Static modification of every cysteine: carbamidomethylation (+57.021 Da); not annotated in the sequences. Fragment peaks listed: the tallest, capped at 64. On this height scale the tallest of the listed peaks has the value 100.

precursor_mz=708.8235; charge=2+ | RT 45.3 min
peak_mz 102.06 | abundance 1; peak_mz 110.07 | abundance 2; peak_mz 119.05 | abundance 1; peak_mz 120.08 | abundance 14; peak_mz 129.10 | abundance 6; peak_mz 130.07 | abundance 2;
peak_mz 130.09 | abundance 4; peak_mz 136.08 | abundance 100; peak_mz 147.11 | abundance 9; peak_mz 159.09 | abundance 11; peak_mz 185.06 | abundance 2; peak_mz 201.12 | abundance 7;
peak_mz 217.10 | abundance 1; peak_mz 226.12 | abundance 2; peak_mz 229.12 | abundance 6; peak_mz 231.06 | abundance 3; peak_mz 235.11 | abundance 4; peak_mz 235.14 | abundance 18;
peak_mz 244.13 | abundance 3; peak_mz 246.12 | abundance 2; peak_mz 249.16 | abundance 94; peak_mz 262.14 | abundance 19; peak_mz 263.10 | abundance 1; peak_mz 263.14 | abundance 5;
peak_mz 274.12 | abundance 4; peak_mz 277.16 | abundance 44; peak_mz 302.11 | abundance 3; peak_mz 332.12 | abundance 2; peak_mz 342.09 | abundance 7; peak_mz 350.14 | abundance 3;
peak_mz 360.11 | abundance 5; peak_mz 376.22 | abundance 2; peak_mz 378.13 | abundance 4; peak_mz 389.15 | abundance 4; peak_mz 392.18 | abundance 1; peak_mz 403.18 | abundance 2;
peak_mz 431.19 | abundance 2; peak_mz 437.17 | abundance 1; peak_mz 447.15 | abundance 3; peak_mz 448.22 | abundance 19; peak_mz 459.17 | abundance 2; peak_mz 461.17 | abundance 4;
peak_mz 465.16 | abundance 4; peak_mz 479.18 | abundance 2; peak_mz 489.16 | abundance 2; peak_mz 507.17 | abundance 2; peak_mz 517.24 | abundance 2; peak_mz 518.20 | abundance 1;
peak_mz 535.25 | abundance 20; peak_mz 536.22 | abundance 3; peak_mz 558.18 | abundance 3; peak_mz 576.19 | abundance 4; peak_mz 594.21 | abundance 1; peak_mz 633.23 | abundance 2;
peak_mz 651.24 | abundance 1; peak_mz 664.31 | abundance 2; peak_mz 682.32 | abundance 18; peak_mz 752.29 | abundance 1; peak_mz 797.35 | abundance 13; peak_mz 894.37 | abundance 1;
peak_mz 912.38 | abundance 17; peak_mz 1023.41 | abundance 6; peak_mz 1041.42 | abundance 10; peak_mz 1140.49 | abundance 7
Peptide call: IYVEN[+0.9840]DFSWDK [99%]
Chemical formula: C66H89N13O22 | Theoretical neutral mass: 1415.6245 Da | Matched intensity: 93% | Bond coverage: 9 of 10 | Taxon: Homo sapiens
Matched peaks:
* 147.11 = y1+
* 262.14 = y2+
* 448.22 = y3+
* 535.25 = y4+
* 682.32 = y5+
* 797.35 = y6+
* 912.38 = y7+
* 1041.42 = y8+
* 1140.49 = y9+
* 277.16 = b2+
* 376.22 = b3+
* 129.10 = y1-H2O+
* 130.09 = y1-NH3+
* 244.13 = y2-H2O+
* 431.19 = y3-NH3+
* 517.24 = y4-H2O+
* 664.31 = y5-H2O+
* 894.37 = y7-H2O+
* 1023.41 = y8-H2O+
* 249.16 = a2+
* 201.12 = int. VE-CO
* 217.10 = int. FS-H2O
* 229.12 = int. VE
* 231.06 = int. N[+0.9840]D
* 235.11 = int. FS
* 235.14 = int. YV-CO
* 246.12 = int. SW-CO
* 263.10 = int. DF
* 263.14 = int. YV
* 274.12 = int. SW
* 302.11 = int. WD
* 332.12 = int. DFS-H2O
* 342.09 = int. EN[+0.9840]D-H2O
* 350.14 = int. DFS
* 360.11 = int. EN[+0.9840]D
* 378.13 = int. N[+0.9840]DF
* 389.15 = int. SWD
* 392.18 = int. YVE
* 459.17 = int. VEN[+0.9840]D
* 465.16 = int. N[+0.9840]DFS
* 507.17 = int. EN[+0.9840]DF
* 536.22 = int. DFSW
* 102.06 = Imm-E
* 120.08 = Imm-F
* 136.08 = Imm-Y
* 159.09 = Imm-W

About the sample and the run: The material is from Homo sapiens. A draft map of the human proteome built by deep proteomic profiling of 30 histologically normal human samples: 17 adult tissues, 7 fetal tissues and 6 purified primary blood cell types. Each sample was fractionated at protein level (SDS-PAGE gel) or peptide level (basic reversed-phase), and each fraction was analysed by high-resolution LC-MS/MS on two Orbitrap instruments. Recorded for this sample: clinical group: histologically normal; time: adult; material: platelets; extract: basic reversed-phase peptide fractionation; method: basic reversed-phase fractionation, LTQ Orbitrap Velos; fraction: 01. Digest: trypsin. MS/MS fragmentation: HCD.